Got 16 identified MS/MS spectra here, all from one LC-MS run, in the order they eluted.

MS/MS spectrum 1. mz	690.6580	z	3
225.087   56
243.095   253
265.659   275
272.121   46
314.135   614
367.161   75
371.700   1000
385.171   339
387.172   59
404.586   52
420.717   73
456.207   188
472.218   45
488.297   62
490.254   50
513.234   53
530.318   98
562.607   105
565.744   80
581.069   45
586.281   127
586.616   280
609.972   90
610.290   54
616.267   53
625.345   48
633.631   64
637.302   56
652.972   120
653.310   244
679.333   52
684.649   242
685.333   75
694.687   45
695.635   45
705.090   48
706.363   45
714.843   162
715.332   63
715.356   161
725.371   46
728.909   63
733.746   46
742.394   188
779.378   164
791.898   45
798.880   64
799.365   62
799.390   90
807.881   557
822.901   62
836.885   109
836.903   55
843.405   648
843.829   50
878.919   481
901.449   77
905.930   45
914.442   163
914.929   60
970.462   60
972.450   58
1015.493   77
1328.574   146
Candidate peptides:
1) [Acetyl]-AEAAAGEAGASERDPDAGRAR 0.90
Protein match: Alkyldihydroxyacetonephosphate synthase, peroxisomal (Agps, Q8C0I1) | Precursor neutral mass: 2068.952 Da
Explained peaks:
225.087 → b2-H2O
243.095 → b2
265.659 → y5 2+
314.135 → b3
367.161 → b4-H2O
371.700 → y7 2+
385.171 → b4
456.207 → b5
513.234 → b6
530.318 → y5
586.281 → y18 3+
652.972 → y20 3+
653.310 → y20 3+ 13C
679.333 → y13 2+
684.649 → precursor-H2O 3+
714.843 → y14 2+
725.371 → y7-NH3
742.394 → y7
779.378 → y15 2+
798.880 → y16-H2O 2+
799.365 → y16-NH3 2+
807.881 → y16 2+
843.405 → y17 2+
878.919 → y18 2+
905.930 → y19-NH3 2+
914.442 → y19 2+
970.462 → y20-NH3 2+
1328.574 → b14

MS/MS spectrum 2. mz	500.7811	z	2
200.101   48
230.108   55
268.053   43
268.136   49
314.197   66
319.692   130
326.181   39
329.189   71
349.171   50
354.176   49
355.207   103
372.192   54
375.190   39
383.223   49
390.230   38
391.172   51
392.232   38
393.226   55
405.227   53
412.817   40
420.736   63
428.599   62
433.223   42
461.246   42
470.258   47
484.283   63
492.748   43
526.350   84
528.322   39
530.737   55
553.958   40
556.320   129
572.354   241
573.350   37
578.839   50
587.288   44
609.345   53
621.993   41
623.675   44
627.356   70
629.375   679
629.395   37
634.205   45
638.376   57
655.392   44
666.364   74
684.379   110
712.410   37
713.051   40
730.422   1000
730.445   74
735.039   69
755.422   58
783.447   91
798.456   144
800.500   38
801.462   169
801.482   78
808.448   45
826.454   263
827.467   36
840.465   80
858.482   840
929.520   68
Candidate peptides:
1) AAGATGARGLVG 0.99
Protein match: Collagen alpha-2(I) chain (Col1a2, Q01149) | Precursor neutral mass: 999.548 Da
Explained peaks:
200.101 → b3
354.176 → b5-H2O
372.192 → b5
392.232 → y9-H2O 2+
420.736 → y10-H2O 2+
572.354 → y6
629.375 → y7
712.410 → y8-H2O
730.422 → y8
783.447 → y9-H2O
798.456 → a10
801.462 → y9
808.448 → b10-H2O
826.454 → b10
840.465 → y10-H2O
858.482 → y10
929.520 → y11

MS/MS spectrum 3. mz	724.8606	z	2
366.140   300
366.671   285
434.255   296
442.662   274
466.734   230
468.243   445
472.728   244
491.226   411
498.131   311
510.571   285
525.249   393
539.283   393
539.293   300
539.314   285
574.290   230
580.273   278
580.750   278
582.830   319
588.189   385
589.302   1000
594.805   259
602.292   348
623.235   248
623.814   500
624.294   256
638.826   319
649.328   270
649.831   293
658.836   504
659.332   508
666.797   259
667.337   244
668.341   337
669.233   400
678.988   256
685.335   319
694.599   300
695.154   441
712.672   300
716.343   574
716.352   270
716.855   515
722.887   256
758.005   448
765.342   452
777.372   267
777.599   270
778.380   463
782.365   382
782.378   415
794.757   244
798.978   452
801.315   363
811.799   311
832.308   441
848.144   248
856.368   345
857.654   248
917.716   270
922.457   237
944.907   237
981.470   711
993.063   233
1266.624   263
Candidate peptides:
1) SPSPVAQPHSSAGLN 0.99
Protein match: Phosphatidylinositol-binding clathrin assembly protein (Picalm, Q7M6Y3) | Precursor neutral mass: 1447.707 Da
Explained peaks:
468.243 → b5
539.283 → b6
589.302 → y12 2+
602.292 → b13 2+
623.814 → y13-H2O 2+
624.294 → y13-NH3 2+
649.328 → b7-H2O
649.831 → b14-H2O 2+
658.836 → b14 2+
659.332 → b14 2+ 13C
667.337 → b7
685.335 → y7
716.343 → precursor-NH3 2+
765.342 → y8-NH3
782.378 → y8
981.470 → y10

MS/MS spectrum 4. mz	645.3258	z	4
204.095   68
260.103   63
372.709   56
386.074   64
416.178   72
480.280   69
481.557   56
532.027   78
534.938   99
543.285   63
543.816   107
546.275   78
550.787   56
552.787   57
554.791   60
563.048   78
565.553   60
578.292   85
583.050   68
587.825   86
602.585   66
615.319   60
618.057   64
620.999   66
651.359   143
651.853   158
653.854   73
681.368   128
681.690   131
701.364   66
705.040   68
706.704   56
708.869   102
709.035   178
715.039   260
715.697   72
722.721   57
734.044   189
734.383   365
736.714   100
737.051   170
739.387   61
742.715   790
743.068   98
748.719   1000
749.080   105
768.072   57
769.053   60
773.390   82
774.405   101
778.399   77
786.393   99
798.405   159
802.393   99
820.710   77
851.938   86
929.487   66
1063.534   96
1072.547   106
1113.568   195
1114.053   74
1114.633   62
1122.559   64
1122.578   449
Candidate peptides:
1) DKGDKKTITVSQDEGVRPSTTMQG 0.90
Precursor neutral mass: 2577.274 Da
Explained peaks:
204.095 → y2
416.178 → b4
534.938 → b15 3+
543.816 → b10 2+
651.359 → b12 2+
708.869 → b13 2+
715.039 → b20 3+
748.719 → b21 3+
773.390 → b14 2+
929.487 → b17 2+
1063.534 → b20-NH3 2+
1113.568 → b21-H2O 2+
1114.053 → b21-NH3 2+
1122.578 → b21 2+

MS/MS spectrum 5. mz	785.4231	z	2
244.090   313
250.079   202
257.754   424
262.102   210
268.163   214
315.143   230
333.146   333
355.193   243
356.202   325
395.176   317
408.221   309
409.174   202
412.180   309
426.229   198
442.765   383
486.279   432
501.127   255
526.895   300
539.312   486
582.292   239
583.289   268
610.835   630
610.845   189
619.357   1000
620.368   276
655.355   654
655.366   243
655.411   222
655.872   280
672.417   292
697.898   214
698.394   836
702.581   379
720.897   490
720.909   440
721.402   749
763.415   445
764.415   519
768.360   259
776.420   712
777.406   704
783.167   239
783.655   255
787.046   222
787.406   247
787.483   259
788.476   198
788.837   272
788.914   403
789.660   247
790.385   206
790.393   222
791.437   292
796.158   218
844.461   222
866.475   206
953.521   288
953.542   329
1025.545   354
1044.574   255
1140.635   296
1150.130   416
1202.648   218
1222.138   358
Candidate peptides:
1) SSSAPVASPNVRRLE 0.90
Precursor neutral mass: 1568.832 Da
Explained peaks:
244.090 → b3-H2O
262.102 → b3
333.146 → b4
412.180 → b5-H2O
582.292 → b7-H2O
610.845 → y11-NH3 2+
619.357 → y11 2+
655.355 → b13 2+
672.417 → y5
698.394 → y13 2+
776.420 → precursor-H2O 2+
866.475 → y7-NH3
953.521 → y8-NH3
1140.635 → y10

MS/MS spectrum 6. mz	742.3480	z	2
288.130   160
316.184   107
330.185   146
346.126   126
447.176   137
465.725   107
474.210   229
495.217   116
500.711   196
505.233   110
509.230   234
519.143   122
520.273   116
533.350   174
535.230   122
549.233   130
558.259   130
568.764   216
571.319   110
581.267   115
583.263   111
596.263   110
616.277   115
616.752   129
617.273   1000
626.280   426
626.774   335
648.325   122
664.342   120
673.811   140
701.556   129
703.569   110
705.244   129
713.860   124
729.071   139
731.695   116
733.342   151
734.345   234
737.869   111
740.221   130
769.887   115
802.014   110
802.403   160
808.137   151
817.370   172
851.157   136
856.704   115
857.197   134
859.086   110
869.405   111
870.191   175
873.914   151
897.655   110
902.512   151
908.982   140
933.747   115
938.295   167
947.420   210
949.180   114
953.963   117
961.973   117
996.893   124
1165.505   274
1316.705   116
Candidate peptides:
1) SEETKQNEAFSLT 0.90
Protein match: Complement C3 (C3, P01027) | Precursor neutral mass: 1482.681 Da
Explained peaks:
346.126 → b3
447.176 → b4
509.230 → b9 2+
520.273 → y5-H2O
617.273 → b11-H2O 2+
626.280 → b11 2+
673.811 → b12-H2O 2+
733.342 → precursor-H2O 2+
817.370 → b7

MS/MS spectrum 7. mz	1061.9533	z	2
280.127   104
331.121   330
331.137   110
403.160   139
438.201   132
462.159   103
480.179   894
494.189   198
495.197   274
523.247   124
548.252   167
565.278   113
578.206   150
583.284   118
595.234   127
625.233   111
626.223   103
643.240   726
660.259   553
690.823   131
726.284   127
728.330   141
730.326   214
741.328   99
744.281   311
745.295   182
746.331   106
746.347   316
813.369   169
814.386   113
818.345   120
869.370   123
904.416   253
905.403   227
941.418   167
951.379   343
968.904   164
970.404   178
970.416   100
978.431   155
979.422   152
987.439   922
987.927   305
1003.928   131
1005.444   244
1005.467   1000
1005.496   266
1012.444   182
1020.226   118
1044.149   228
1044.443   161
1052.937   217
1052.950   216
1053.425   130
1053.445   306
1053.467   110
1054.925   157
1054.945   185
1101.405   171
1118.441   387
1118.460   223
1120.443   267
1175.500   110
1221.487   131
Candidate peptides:
1) QPQTQYSATPNYTYSNEM 0.90
Protein match: Secretory carrier-associated membrane protein 5 (Scamp5, Q9JKD3) | Precursor neutral mass: 2121.892 Da
Explained peaks:
438.201 → b4-NH3
480.179 → y4
494.189 → int YSNE
565.278 → b5-H2O
583.284 → b5
625.233 → y5-H2O
643.240 → y5
726.284 → y6-H2O
728.330 → b6-H2O
744.281 → y6
746.347 → b6
904.416 → b8
1005.467 → b9
1052.950 → precursor-H2O 2+
1053.445 → precursor-NH3 2+
1118.441 → y9

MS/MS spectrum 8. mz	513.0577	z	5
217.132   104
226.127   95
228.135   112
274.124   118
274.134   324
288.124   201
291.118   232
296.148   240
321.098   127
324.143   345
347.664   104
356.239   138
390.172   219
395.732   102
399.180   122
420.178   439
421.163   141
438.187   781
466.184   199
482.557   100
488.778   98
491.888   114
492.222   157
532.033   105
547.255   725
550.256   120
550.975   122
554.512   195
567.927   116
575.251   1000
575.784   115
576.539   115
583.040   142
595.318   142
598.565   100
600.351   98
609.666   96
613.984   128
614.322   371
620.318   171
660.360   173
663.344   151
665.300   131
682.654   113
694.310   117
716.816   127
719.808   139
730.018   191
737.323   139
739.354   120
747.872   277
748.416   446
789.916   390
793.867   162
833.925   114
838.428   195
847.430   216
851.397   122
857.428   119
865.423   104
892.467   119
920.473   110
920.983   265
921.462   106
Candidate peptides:
1) HWNHFGSGYRGSSLNIMRNLSK 0.90
Protein match: Ketosamine-3-kinase (Fn3krp, Q8K274) | Precursor neutral mass: 2560.252 Da
Explained peaks:
288.124 → b4 2+
296.148 → a2
324.143 → b2
390.172 → b6 2+
399.180 → int NHF
420.178 → b3-H2O
421.163 → b3-NH3
438.187 → b3
491.888 → b13 3+
492.222 → b13 3+ 13C
547.255 → a4
575.251 → b4
600.351 → y5-NH3
613.984 → y17 3+
660.360 → y12 2+
737.323 → b13 2+
748.416 → y6
793.867 → b14 2+
920.473 → y17 2+

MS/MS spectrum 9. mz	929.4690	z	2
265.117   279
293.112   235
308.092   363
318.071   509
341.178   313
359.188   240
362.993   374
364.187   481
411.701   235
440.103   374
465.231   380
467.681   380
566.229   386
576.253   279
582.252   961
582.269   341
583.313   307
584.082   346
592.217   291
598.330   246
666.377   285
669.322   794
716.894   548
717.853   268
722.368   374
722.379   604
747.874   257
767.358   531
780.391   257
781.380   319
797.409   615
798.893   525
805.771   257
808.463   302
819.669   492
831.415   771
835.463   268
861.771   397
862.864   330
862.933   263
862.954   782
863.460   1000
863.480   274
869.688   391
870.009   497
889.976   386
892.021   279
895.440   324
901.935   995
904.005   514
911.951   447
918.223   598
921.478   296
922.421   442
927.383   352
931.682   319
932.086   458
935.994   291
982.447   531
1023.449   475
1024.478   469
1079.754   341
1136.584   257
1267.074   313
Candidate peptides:
1) TYVTKELQAEIRYED 0.99
Protein match: Protein C19orf12 homolog (Q8WUR0) | Precursor neutral mass: 1856.923 Da
Explained peaks:
265.117 → b2
364.187 → b3
465.231 → b4
582.252 → y4
716.894 → b12 2+
722.368 → b6
747.874 → y12 2+
797.409 → y13 2+
835.463 → b7
862.954 → b14 2+
863.460 → b14 2+ 13C

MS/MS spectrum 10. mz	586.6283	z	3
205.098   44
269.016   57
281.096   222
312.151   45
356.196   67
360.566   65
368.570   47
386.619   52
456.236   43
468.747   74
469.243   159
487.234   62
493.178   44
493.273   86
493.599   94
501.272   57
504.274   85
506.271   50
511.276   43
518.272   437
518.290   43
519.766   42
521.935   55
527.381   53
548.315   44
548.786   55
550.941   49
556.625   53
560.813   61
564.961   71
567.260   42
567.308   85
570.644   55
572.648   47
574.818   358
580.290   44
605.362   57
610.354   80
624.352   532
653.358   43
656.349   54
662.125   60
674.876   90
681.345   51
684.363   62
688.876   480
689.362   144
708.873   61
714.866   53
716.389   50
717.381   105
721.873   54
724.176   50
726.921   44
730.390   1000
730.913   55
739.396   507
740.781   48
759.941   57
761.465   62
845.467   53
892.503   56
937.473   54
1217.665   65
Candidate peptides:
1) NGALMKPSHVIVETMM 0.99
Protein match: Sodium- and chloride-dependent taurine transporter (Slc6a6, O35316) | Precursor neutral mass: 1756.863 Da
Explained peaks:
281.096 → y2
356.196 → b4
468.747 → b9 2+
487.234 → b5
493.178 → y4-H2O
518.272 → b10 2+
574.818 → b11 2+
624.352 → b12 2+
688.876 → b13 2+
730.390 → b14-H2O 2+
739.396 → b14 2+

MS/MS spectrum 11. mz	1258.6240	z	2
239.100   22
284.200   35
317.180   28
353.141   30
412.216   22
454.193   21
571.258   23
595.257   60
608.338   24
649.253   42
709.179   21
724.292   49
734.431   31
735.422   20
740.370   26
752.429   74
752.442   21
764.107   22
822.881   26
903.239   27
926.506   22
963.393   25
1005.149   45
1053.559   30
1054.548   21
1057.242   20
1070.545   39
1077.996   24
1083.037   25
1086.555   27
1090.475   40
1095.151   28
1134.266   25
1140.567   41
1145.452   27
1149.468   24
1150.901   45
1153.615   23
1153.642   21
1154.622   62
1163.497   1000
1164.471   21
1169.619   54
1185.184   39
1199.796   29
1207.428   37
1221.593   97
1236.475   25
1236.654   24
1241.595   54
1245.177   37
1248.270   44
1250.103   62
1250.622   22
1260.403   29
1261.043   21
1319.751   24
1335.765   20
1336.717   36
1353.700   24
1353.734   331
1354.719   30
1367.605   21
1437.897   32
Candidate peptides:
1) LAVQGPSVSSQVTVPENVENQNYG 0.90
Protein match: Low-density lipoprotein receptor-related protein 2 (Lrp2, A2ARV4) | Precursor neutral mass: 2515.233 Da
Explained peaks:
239.100 → y2
284.200 → b3
353.141 → y3
595.257 → y5
724.292 → y6
734.431 → b8-H2O
752.429 → b8
926.506 → b10
1054.548 → b11
1153.615 → b12
1163.497 → y10
1236.654 → b13-H2O
1250.103 → precursor-NH3 2+
1336.717 → b14-NH3
1353.734 → b14

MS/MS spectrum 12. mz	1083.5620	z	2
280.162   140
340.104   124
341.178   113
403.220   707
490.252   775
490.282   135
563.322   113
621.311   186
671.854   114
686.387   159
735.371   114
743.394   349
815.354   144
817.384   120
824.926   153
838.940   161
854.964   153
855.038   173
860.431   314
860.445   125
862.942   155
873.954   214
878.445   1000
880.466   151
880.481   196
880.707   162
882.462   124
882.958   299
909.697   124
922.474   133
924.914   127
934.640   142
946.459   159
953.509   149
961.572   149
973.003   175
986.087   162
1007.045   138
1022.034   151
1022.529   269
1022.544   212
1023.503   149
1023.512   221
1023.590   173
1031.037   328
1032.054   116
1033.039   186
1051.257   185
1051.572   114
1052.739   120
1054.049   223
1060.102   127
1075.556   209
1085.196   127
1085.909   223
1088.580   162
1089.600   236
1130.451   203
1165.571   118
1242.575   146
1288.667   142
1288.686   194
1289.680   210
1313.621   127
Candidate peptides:
1) GAHAANVASVPIATYGPVSPTVS 0.90
Protein match: Mitochondrial antiviral-signaling protein (Mavs, Q8VCF0) | Precursor neutral mass: 2165.109 Da
Explained peaks:
403.220 → y4
490.252 → y5
621.311 → b7
743.394 → y8
838.940 → b18 2+
860.431 → b10-H2O
873.954 → b19-NH3 2+
878.445 → b10
882.462 → b19 2+
922.474 → b20-NH3 2+
973.003 → b21-NH3 2+
1022.034 → b22-H2O 2+
1022.529 → b22-NH3 2+
1022.544 → b22-H2O 2+ 13C
1031.037 → b22 2+
1088.580 → b12
1288.686 → y13
1289.680 → y13 13C

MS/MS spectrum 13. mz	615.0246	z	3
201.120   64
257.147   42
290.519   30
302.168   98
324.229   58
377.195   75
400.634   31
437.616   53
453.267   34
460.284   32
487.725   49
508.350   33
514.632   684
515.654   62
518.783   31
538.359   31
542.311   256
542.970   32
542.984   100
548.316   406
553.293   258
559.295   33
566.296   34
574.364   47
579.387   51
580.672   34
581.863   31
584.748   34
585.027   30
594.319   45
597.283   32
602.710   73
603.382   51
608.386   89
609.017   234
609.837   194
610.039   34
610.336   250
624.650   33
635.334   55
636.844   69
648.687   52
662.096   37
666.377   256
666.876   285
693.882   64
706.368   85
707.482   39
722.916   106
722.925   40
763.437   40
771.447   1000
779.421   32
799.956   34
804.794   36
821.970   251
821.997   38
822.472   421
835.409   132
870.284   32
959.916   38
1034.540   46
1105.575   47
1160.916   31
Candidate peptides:
1) SLTPLILAAKEAMKSNR 0.99
Protein match: Serine/threonine-protein kinase PAK 2 (Pak2, Q8CIN4) | Precursor neutral mass: 1842.052 Da
Explained peaks:
302.168 → b3
324.229 → int PLI
508.350 → int PLILA
514.632 → y14 3+
548.316 → y15 3+
553.293 → y10 2+
579.387 → int PLILAA
609.017 → precursor-H2O 3+
609.837 → y11 2+
610.336 → y11 2+ 13C
635.334 → y5
666.377 → y12 2+
666.876 → y12 2+ 13C
706.368 → y6
722.916 → y13 2+
771.447 → y14 2+
821.970 → y15 2+
822.472 → y15 2+ 13C
835.409 → y7
1034.540 → y9
1105.575 → y10

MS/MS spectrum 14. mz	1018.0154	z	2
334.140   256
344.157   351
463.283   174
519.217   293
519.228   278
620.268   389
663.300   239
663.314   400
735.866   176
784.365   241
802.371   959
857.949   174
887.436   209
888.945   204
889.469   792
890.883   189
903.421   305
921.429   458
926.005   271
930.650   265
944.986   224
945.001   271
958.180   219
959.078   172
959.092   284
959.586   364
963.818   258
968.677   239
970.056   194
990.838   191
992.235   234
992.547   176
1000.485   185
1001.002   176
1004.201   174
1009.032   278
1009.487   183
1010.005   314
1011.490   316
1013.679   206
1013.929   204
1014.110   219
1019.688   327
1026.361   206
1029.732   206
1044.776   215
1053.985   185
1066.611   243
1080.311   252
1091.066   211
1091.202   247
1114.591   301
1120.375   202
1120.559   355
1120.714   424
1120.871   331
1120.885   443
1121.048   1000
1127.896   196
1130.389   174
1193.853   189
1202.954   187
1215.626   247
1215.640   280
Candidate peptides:
1) GSNPYTTVTPQIINSKWE 0.90
Protein match: Alpha-actinin-4 (Actn4, P57780) | Precursor neutral mass: 2034.016 Da
Explained peaks:
334.140 → y2
519.217 → b5
620.268 → b6
663.314 → y5
802.371 → b8-H2O
889.469 → y7
903.421 → b9-H2O
921.429 → b9
1000.485 → b10-H2O
1009.487 → precursor-NH3 2+
1114.591 → y9
1215.640 → y10

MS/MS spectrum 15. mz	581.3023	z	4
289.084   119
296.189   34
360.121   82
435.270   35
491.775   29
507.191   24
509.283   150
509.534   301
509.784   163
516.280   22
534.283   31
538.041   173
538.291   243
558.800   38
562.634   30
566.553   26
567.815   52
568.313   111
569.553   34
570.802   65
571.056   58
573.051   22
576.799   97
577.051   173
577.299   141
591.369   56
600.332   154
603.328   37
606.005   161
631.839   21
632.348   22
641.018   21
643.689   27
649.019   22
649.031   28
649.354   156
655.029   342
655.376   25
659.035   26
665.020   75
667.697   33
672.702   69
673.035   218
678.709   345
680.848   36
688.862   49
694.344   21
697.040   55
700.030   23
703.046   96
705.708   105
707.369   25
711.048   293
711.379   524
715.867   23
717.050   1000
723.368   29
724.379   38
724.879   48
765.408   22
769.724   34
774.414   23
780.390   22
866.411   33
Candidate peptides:
1) [Acetyl]-MDAFIRVANQSQGRDRLFR 0.99
Protein match: Peroxisomal membrane protein 11A (Pex11a, Q9Z211) | Precursor neutral mass: 2321.180 Da
Explained peaks:
289.084 → b2
296.189 → y4 2+
360.121 → b3
435.270 → y3
507.191 → b4
509.283 → y17 4+
509.534 → y17 4+ 13C
509.784 → y17 4+ 13C2
516.280 → y13 3+
538.041 → y18 4+
538.291 → y18 4+ 13C
558.800 → y9-H2O 2+
567.815 → y9 2+
568.313 → y14 3+
576.799 → precursor-H2O 4+
577.051 → precursor-NH3 4+
577.299 → precursor-NH3 4+ 13C
591.369 → y4
606.005 → y15 3+
631.839 → y10 2+
655.029 → y16 3+
678.709 → y17 3+
688.862 → y11 2+
715.867 → y12-NH3 2+
717.050 → y18 3+
724.379 → y12 2+
724.879 → y12 2+ 13C
765.408 → y13-NH3 2+
866.411 → b15 2+

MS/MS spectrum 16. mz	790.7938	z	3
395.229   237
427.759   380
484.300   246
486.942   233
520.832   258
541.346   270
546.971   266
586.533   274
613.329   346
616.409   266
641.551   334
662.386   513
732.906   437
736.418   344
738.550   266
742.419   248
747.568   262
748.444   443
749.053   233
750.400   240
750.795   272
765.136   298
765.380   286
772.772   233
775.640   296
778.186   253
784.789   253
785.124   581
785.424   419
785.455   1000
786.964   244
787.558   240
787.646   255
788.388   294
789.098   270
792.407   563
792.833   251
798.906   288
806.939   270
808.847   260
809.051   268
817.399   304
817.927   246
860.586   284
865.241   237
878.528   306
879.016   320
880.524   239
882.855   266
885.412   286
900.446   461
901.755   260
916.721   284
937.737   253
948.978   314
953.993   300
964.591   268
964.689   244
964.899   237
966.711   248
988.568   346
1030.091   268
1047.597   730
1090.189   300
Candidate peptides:
1) ERVLDKILIENPKQWLTFK 0.85
Protein match: N-acetyltaurine hydrolase (Pter, Q60866) | Precursor neutral mass: 2369.360 Da
Explained peaks:
395.229 → y3
427.759 → b7 2+
484.300 → b8 2+
613.329 → b5
662.386 → b11 2+
784.789 → precursor-H2O 3+
785.124 → precursor-H2O 3+ 13C
785.455 → precursor-H2O 3+ 13C2
988.568 → b16 2+
1030.091 → b17-H2O 2+
1047.597 → y8

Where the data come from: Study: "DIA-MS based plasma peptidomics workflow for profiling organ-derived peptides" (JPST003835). This sample is of Mus musculus origin. Conditions of this sample: material: kidney; extract: endogenous peptide extract. Digestion enzyme: none used. Source instrument: timsTOF HT.